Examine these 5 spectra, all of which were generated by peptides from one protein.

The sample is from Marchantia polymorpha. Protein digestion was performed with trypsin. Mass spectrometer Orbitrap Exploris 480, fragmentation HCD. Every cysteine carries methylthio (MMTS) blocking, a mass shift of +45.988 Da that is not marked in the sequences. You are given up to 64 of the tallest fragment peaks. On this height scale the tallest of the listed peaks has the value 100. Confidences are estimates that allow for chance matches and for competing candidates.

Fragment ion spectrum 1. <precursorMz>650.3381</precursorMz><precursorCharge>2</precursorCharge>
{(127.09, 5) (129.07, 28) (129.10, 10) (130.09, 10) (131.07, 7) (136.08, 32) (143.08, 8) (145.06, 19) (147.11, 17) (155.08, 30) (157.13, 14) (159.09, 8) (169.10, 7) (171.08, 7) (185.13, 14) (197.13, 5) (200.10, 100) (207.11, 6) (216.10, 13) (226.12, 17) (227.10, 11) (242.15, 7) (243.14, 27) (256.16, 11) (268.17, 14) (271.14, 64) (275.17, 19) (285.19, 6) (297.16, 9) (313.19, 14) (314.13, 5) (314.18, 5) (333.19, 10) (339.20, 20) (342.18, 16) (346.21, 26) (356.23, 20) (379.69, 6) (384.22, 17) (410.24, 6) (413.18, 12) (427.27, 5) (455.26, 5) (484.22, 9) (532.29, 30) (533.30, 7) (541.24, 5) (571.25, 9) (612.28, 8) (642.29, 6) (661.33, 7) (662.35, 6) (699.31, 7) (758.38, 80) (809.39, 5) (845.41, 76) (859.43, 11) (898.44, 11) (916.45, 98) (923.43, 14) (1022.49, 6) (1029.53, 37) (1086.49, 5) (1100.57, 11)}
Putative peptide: GAAALASPEWAGAK
Confidence in the match: high, 99%
Ion assignments:
* 200.10 = b3
* 916.45 = y9
* 758.38 = y7
* 845.41 = y8
* 271.14 = b4
* 1029.53 = y10
* 532.29 = y5
* 129.07 = b2
* 243.14 = a4
* 346.21 = y4
* 356.23 = a5
* 275.17 = y3
* 384.22 = b5
* 147.11 = y1
* 185.13 = int(AL)
* 157.13 = int(AL-CO)
* 413.18 = int(PEW)
* 1100.57 = y11
* 898.44 = y9-H2O
* 227.10 = int(PE)
* 256.16 = int(AAL)
* 129.10 = y1-H2O
* 130.09 = y1-NH3
* 484.22 = int(PEWA)
* 159.09 = W immonium
* 143.08 = int(AA)
* 612.28 = int(PEWAGA)
* 661.33 = y6
* 379.69 = y7^2
* 314.13 = int(SPE)
* 427.27 = a6
* 541.24 = int(PEWAG)
* 455.26 = b6
Probably mixed in: SGAYNM(ox)ESLWK [z=2] - b2 145.06, b3 216.10, y2 333.19, y5 662.35, y6 809.39, y7 923.43, y8 1086.49

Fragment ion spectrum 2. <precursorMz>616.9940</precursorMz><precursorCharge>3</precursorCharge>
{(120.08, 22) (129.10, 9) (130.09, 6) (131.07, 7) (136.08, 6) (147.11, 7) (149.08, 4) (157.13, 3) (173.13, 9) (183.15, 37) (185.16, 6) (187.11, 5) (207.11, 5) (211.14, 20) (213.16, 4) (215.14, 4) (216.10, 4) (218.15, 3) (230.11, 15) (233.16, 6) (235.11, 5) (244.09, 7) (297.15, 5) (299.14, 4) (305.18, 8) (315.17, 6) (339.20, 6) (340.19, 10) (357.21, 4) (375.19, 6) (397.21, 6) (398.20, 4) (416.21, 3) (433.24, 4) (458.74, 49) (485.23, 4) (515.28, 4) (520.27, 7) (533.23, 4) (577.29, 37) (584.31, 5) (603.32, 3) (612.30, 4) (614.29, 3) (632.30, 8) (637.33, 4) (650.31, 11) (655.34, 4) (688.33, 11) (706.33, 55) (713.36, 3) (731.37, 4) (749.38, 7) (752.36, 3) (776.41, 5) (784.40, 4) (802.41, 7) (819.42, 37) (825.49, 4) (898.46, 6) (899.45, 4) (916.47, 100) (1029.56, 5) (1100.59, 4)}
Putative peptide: FSTQSVVALPLEGSQSAK
Confidence in the match: high, 99%
Ion assignments:
* 916.47 = y9
* 706.33 = y7
* 458.74 = y9^2
* 577.29 = y6
* 819.42 = y8
* 183.15 = int(LP-CO)
* 120.08 = F immonium
* 211.14 = int(LP)
* 230.11 = int(TQ)
* 650.31 = b6
* 688.33 = y7-H2O
* 340.19 = int(PLE)
* 129.10 = y1-H2O
* 305.18 = y3
* 632.30 = b6-H2O
* 749.38 = b7
* 520.27 = y5
* 802.41 = b8-H2O
* 147.11 = y1
* 315.17 = int(QSV)
* 397.21 = int(PLEG)
* 130.09 = y1-NH3
* 898.46 = y9-H2O
* 297.15 = int(QSV-H2O)
* 235.11 = b2
* 1029.56 = y10
* 207.11 = a2
* 187.11 = int(SV)
* 731.37 = b7-H2O
* 515.28 = y10^2
* 433.24 = y4
* 1100.59 = y11
* 216.10 = int(QS)
* 612.30 = int(PLEGSQ)
* 899.45 = y9-NH3
* 533.23 = b5-H2O
* 357.21 = int(SVVA)
* 218.15 = y2
* 416.21 = y4-NH3

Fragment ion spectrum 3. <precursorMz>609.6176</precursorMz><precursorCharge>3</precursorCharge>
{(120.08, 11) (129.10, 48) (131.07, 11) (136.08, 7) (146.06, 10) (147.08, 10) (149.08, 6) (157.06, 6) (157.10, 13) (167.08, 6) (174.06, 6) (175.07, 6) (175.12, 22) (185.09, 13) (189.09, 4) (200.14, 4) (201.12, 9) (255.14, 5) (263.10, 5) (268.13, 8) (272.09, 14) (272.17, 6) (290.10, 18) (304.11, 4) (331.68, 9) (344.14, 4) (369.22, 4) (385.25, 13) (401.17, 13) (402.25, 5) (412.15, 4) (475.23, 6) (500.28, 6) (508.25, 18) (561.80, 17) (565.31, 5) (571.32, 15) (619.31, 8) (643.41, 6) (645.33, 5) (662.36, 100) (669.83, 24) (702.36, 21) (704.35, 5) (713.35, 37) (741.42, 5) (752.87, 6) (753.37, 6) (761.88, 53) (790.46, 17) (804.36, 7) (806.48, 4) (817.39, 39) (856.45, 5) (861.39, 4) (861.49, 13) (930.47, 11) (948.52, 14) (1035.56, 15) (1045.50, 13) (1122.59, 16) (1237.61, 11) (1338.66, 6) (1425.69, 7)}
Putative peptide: (ac)-MMPSTDSSSAKPYNLR
Confidence in the match: high, 99%
Ion assignments:
* 662.36 = y5
* 761.88 = y14^2
* 713.35 = y13^2
* 669.83 = y12^2
* 175.12 = y1
* 508.25 = y14^3
* 290.10 = int(DSS)
* 790.46 = y6
* 561.80 = y10^2
* 1122.59 = y10
* 1035.56 = y9
* 948.52 = y8
* 272.09 = int(DSS-H2O)
* 401.17 = int(PSTD)
* 185.09 = int(PS)
* 157.10 = int(PS-CO)
* 861.49 = y7
* 1237.61 = y11
* 147.08 = int(SS-CO)
* 146.06 = a1
* 331.68 = y5^2
* 619.31 = y11^2
* 136.08 = Y immonium
* 1425.69 = y13
* 174.06 = b1
* 1338.66 = y12
* 753.37 = y14-NH3^2
* 752.87 = y14-H2O^2
* 167.08 = int(PS-H2O)
* 157.06 = int(SS-H2O)
* 175.07 = int(SS)
* 704.35 = y13-H2O^2
* 565.31 = y4
* 645.33 = y5-NH3
* 402.25 = y3
* 304.11 = int(STD)
* 189.09 = int(ST)
* 200.14 = int(AK)

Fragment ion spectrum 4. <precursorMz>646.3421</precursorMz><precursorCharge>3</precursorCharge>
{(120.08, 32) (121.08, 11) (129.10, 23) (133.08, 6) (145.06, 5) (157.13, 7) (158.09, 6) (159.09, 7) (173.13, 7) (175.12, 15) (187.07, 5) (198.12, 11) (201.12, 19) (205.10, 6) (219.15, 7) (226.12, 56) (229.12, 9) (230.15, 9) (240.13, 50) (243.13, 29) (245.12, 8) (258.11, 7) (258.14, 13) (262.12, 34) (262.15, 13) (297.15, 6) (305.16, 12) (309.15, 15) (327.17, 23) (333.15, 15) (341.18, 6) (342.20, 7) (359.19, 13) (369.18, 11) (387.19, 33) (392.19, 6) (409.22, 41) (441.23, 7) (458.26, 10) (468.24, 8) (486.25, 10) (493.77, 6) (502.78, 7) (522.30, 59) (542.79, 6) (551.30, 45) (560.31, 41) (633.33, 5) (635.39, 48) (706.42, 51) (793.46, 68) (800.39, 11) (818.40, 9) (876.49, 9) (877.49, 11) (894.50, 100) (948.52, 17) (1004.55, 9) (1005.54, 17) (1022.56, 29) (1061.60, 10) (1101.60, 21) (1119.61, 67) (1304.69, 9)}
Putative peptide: GSLEVFGGAPQTSALLFSR
Confidence in the match: high, 99%
Ion assignments:
* 894.50 = y8
* 793.46 = y7
* 1119.61 = y10
* 522.30 = y4
* 226.12 = int(PQ)
* 706.42 = y6
* 240.13 = b3-H2O
* 635.39 = y5
* 551.30 = y10-H2O^2
* 409.22 = y3
* 560.31 = y10^2
* 262.12 = int(FGG)
* 387.19 = b4
* 120.08 = F immonium
* 1022.56 = y9
* 243.13 = int(LE)
* 327.17 = int(PQT)
* 1101.60 = y10-H2O
* 201.12 = int(SL)
* 1005.54 = y9-NH3
* 175.12 = y1
* 333.15 = int(FGGA)
* 309.15 = int(PQT-H2O)
* 359.19 = a4
* 258.14 = b3
* 262.15 = y2
* 800.39 = b9-H2O
* 198.12 = int(PQ-CO)
* 369.18 = b4-H2O
* 458.26 = a5
* 486.25 = b5
* 229.12 = int(EV)
* 876.49 = y8-H2O
* 230.15 = a3
* 1304.69 = y13
* 1004.55 = y9-H2O
* 818.40 = b9
* 468.24 = b5-H2O
* 245.12 = y2-NH3
* 173.13 = int(SL-CO)
* 342.20 = int(LEV)
* 502.78 = y9-H2O^2
* 158.09 = y1-NH3
* 392.19 = y3-NH3
* 205.10 = int(FG)
* 297.15 = int(APQ)
* 633.33 = b6
* 145.06 = b2

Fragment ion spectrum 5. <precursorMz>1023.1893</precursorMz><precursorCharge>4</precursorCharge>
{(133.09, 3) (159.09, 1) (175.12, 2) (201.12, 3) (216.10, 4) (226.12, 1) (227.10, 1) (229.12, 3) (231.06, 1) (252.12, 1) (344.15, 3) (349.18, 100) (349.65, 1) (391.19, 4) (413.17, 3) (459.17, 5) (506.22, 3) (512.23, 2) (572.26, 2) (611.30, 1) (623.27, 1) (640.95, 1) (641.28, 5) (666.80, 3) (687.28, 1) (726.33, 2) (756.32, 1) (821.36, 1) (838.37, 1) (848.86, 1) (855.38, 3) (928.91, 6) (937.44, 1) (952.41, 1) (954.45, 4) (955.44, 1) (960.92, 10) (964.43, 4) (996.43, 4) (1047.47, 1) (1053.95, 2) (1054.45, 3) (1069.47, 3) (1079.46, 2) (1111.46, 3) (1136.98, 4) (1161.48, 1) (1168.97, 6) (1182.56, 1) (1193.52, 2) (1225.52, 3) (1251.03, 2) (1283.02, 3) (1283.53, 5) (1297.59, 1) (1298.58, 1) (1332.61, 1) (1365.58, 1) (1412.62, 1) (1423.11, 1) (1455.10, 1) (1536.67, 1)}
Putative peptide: SQQPEADVVDIDDLDLDDDAPQTM(ox)DERPESIDDSER
Confidence in the match: high, 99%
Ion assignments:
* 960.92 = y16^2
* 1168.97 = y20^2
* 928.91 = y16-CH4SO^2
* 1283.53 = y22^2 iso1
* 641.28 = b6
* 459.17 = int(DIDD)
* 964.43 = y17-CH4SO^2
* 996.43 = y17^2
* 954.45 = b9
* 216.10 = b2
* 391.19 = y3
* 1136.98 = y20-CH4SO^2
* 855.38 = b8
* 1069.47 = b10
* 666.80 = y11^2
* 344.15 = b3
* 1054.45 = y18^2 iso1
* 1225.52 = y21^2
* 413.17 = int(PEAD)
* 1111.46 = y19^2
* 1283.02 = y22^2
* 506.22 = y4
* 1053.95 = y18^2
* 1251.03 = y22-CH4SO^2
* 512.23 = int(PEADV)
* 1079.46 = y19-CH4SO^2
* 175.12 = y1
* 1193.52 = y21-CH4SO^2
* 611.30 = int(PEADVV)
* 1047.47 = y9
* 1332.61 = y11
* 756.32 = b7
* 821.36 = y7
* 623.27 = b6-H2O
* 640.95 = y16^3
* 1412.62 = b13
* 952.41 = y16-NH3^2
* 937.44 = b9-NH3
* 838.37 = b8-NH3
* 1182.56 = b11
* 1298.58 = b12 iso1
* 1297.59 = b12

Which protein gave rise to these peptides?
non-specific serine/threonine protein kinase (AXG93_2587s1380, A0A176WSA1).

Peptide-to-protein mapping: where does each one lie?
MMPSTDSSSAKPYNLR (1-16), GSLEVFGGAPQTSALLFSR (33-51), GAAALASPEWAGAK (168-181), FSTQSVVALPLEGSQSAK (474-491), SQQPEADVVDIDDLDLDDDAPQTMDERPESIDDSER (537-572).

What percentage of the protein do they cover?
Together they cover 103 out of 1115 residues (9%).